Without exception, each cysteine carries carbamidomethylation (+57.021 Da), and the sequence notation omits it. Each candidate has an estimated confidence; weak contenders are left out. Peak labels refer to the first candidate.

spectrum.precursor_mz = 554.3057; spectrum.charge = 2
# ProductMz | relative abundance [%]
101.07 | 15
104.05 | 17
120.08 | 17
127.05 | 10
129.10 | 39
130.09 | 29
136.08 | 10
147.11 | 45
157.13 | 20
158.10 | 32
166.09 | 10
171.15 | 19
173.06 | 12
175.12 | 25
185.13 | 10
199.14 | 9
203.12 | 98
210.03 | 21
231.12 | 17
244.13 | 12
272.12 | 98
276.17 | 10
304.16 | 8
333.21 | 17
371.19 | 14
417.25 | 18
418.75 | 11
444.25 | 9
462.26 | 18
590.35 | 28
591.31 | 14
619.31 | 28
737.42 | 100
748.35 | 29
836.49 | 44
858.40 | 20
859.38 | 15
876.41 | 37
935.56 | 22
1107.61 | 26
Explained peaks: 147.11 (y(1) +K) | 333.21 (y(3) +SV) | 462.26 (y(4) +E) | 590.35 (y(5) +K) | 737.42 (y(6) +F) | 836.49 (y(7) +V) | 418.75 (y(7)²⁺) | 935.56 (y(8) +V) | 173.06 (b(2) +GD) | 272.12 (b(3) +V) | 371.19 (b(4) +V) | 129.10 (y(1)-H2O) | 130.09 (y(1)-NH3) | 444.25 (y(4)-H2O) | 244.13 (a(3)) | 1107.61 (prec) | 171.15 (int. VV-CO) | 199.14 (int. VV) | 276.17 (int. FK) | 120.08 (Imm-F)
Assignment: GDVVFKESVK
Confidence in the match: almost certain
Close rivals: none in contention
PTMs: none; Calculated monoisotopic mass: 1106.5972 Da; Bond coverage: 7 of 9; Protein match: Small ribosomal subunit protein mS25 (Mrps25, Q9D125); Protein's organism: Mus musculus; Stretches of unproven order: G1-D2, S8-V9

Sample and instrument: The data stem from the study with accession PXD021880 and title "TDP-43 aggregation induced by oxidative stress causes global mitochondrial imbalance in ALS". Sample from Mus musculus. Protease for the digest: trypsin. Instrument | Q Exactive HF. These are deconvoluted peaks, so an ion of higher charge, the precursor included, can appear at its 1+ m/z.